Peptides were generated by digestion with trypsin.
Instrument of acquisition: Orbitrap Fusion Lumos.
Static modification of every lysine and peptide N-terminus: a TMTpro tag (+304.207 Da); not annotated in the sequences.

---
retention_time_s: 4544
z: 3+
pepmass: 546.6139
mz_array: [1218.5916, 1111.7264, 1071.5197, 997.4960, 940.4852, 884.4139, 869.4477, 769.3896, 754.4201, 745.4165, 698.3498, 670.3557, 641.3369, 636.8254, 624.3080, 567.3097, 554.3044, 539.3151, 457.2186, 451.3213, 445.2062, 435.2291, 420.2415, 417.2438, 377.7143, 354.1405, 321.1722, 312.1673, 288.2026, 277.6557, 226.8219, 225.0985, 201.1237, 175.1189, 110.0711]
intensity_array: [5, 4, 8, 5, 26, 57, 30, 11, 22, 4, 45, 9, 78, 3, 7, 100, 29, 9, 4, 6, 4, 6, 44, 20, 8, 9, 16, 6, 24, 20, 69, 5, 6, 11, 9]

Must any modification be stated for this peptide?
No, none.

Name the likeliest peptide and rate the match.
DFMADISHELR [confident]

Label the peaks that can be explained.
mz,ion
175.1189,y1
288.2026,y2
417.2438,y3
554.3044,y4
277.6557,y4(2+)
641.3369,y5
321.1722,y5(2+)
754.4201,y6
377.7143,y6(2+)
869.4477,y7
435.2291,y7(2+)
940.4852,y8
1071.5197,y9
1218.5916,y10
420.2415,b1
567.3097,b2
698.3498,b3
769.3896,b4
884.4139,b5
997.4960,b6
624.3080,y5-NH3
312.1673,y5-H2O(2+)
539.3151,a2
670.3557,a3
201.1237,int. IS
225.0985,int. SH
354.1405,int. SHE
110.0711,imm. H

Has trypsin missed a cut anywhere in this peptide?
No missed cleavages.

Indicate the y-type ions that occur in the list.
y1, y2, y3, y4, y5, y6, y7, y8, y9 and y10.

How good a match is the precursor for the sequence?
Expected m/z 546.6141; deviation -0.3 ppm.